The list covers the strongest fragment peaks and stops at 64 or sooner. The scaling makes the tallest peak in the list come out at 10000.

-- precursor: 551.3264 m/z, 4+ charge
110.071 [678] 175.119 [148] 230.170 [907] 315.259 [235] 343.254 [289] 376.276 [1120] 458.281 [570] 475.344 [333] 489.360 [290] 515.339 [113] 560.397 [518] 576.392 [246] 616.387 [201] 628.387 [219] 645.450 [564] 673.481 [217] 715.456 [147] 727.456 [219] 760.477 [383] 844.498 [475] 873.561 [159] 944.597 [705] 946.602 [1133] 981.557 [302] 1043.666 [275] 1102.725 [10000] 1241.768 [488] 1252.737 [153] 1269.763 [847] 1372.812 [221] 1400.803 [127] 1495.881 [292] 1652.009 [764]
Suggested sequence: [TMT6plex]-RLPRPPPPEMPESLK[TMT6plex] 98%
Mods: a TMT 6/10/11-plex tag on the N-terminus and a TMT 6/10/11-plex tag on K15; Chemical formula: C94[13C]8H170N24[15N]2O25S; Precursor mass error: +0.2 ppm; Explained intensity: 20%; From protein: Solute carrier family 25 member 3 (SLC25A3, Q00325); Residues: 341-355; Organism: Homo sapiens; Measured neutral mass: 2201.276 Da; Specificity: one end was not made by the enzyme
Peaks accounted for: 230.170 (tag ion), 376.276 (y1+), 489.360 (y2+), 576.392 (y3+), 1043.666 (b7+), 1241.768 (a9+), 1252.737 (b9-NH3+), 1269.763 (b9+), 1372.812 (a10+), 1400.803 (b10+)

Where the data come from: Sample origin: Homo sapiens. Sample conditions: material: esophageal biopsy; multiplexed: Barrett's esophagus, paired adjacent normal and non-Barrett's control biopsies. The proteins had been digested by trypsin. Spectra were acquired on Q Exactive HF-X. Fragment peaks have been charge-reduced to 1+ wherever their charge could be determined.